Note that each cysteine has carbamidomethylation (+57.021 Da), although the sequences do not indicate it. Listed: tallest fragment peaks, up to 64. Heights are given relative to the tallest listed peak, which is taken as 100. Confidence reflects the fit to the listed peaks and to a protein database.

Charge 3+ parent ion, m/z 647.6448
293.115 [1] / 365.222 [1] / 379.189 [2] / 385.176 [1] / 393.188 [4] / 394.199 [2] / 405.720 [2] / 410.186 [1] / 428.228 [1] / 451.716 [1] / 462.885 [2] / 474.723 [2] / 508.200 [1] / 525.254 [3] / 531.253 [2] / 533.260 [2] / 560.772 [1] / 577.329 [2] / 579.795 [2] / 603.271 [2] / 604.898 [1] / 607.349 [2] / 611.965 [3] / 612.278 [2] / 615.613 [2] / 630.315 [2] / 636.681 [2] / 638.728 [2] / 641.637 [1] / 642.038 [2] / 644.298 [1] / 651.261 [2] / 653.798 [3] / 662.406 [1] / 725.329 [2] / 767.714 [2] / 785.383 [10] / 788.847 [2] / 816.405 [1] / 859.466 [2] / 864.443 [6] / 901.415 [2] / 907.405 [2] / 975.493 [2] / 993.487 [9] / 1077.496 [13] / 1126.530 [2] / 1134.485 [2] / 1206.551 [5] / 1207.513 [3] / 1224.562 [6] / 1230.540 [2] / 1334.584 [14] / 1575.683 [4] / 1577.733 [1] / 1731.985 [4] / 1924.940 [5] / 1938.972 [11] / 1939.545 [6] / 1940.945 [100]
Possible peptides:
#1 NFRTEHYEEQIEAFK, 0.90
Modifications: none | Backbone bonds with an ion: 5 of 14 | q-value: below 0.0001 | Protein match: Complement component C9 (C9, P02748) | Location: 211-225 | Species: Homo sapiens | Order not fixed by the main ion series: N1-H6, E9-Q10, I11-E12, A13-K15
Peak annotations: {"b10": 1334.584, "b8": 1077.496, "b6": 785.383, "y8": 993.487, "y7": 864.443, "b6^2+": 393.188, "b5-18": 630.315, "y5": 607.349, "b7^2+": 474.723, "b12^2+": 788.847, "y8-18": 975.493, "precursor-18^3+": 641.637, "y3": 365.222}

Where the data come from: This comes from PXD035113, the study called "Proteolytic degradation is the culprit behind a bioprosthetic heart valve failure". The origin of the sample is Homo sapiens. Digestion of the proteins employed trypsin. What were the spectra measured on? maXis.